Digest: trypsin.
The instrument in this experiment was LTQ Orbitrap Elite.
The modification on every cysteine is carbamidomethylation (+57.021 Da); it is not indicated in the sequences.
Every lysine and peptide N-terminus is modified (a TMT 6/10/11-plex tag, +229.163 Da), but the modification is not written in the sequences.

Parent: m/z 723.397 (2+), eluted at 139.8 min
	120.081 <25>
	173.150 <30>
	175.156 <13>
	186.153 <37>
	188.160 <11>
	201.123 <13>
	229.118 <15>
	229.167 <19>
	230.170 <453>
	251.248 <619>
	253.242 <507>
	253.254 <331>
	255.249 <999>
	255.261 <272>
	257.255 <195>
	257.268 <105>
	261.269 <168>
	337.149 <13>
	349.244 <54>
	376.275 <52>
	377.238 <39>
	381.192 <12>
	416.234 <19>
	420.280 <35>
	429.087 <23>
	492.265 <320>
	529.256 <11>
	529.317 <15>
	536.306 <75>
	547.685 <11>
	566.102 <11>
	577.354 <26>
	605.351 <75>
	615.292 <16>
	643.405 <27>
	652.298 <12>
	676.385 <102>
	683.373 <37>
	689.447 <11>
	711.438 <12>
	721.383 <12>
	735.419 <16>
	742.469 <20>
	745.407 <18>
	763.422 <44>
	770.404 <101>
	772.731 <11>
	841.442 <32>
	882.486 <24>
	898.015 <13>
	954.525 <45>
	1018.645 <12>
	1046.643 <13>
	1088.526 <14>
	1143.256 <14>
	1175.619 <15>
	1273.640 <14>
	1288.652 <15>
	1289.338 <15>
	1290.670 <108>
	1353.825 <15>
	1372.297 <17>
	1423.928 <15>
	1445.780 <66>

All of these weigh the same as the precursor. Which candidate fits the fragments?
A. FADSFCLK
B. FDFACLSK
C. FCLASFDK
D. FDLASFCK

Choose D, FDLASFCK.

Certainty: 99%
What each peak is: 120.08 = F immonium, 230.17 = whole tag, 349.24 = a1, 376.28 = y1, 377.24 = b1, 492.27 = b2, 536.31 = y2, 577.35 = a3, 605.35 = b3, 676.39 = b4, 683.37 = y3, 735.42 = a5, 745.41 = b5-18, 763.42 = b5, 770.40 = y4, 841.44 = y5, 954.53 = y6, 1445.78 = precursor